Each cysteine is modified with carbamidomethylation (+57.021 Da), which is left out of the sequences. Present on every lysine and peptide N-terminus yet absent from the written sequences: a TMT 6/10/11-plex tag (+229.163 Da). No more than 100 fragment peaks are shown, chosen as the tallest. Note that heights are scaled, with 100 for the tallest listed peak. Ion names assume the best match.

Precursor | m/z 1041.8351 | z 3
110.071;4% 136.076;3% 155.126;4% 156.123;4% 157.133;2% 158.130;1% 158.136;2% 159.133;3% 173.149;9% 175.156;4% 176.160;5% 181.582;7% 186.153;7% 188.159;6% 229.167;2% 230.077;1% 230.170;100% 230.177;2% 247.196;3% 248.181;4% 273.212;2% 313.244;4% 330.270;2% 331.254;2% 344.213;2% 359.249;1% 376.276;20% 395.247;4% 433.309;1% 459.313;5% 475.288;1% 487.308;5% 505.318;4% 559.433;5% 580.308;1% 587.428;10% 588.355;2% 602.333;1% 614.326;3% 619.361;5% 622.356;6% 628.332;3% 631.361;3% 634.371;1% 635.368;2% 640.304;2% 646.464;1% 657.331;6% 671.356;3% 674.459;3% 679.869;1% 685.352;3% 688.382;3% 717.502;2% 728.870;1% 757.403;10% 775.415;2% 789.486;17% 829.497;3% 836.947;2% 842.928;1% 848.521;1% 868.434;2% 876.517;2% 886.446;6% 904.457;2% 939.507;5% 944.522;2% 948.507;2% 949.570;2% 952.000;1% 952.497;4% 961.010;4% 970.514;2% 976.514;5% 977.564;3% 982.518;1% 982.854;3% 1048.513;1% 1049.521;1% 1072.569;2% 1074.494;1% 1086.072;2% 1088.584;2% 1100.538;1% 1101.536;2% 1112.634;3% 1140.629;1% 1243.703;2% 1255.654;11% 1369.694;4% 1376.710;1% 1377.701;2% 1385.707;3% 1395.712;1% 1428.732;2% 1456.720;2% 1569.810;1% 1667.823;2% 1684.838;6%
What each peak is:
ion	m/z
y1	376.276
y2	505.318
y3	619.361
b1	587.428
b2	674.459
b3	789.486
b3^2	395.247
b4	876.517
b5	977.564
b6	1140.629
b7	1255.654
b7^2	628.332
b8	1369.694
b8^2	685.352
b9	1456.720
b9^2	728.870
b10	1569.810
b11	1684.838
b11^2	842.928
b13^2	1086.072
y1-NH3	359.249
y2-H2O	487.308
y3-NH3	602.333
y4-H3PO4	688.382
b11-NH3	1667.823
a1	559.433
a2	646.464
a4	848.521
a5	949.570
a6	1112.634
a9	1428.732
Y immonium	136.076
intact tag	230.170
Candidate: KSDSTYDNSLDKES[Phospho]S[Phospho]NEK 0.95
PTMs: phosphorylation on S14 and phosphorylation on S15 | Elemental formula: C114[13C]16H213N27[15N]4O52P2 | Monoisotopic mass: 3122.4869 Da | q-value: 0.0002 | Species: Plasmodium falciparum | Precursor neutral mass: 3122.483 Da | Stretches of unproven order: K12-E13

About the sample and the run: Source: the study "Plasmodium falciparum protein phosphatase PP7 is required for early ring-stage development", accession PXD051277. Sample origin: Plasmodium falciparum 3D7. Sample details: strain: 3D7 DiCre PP7-HA:loxP; material: schizonts (saponin-lysed parasite pellet); medium: RPMI 1640 with Albumax II in human erythrocytes; extract: SMOAC phosphopeptide enrichment, basic reversed-phase fractionation; tmt channels: vehicle (DMSO) vs rapamycin-induced PP7 disruption, 5 each; fraction: fraction 4. Proteins were cut into peptides with trypsin. How were the spectra acquired? On Orbitrap Eclipse, using HCD.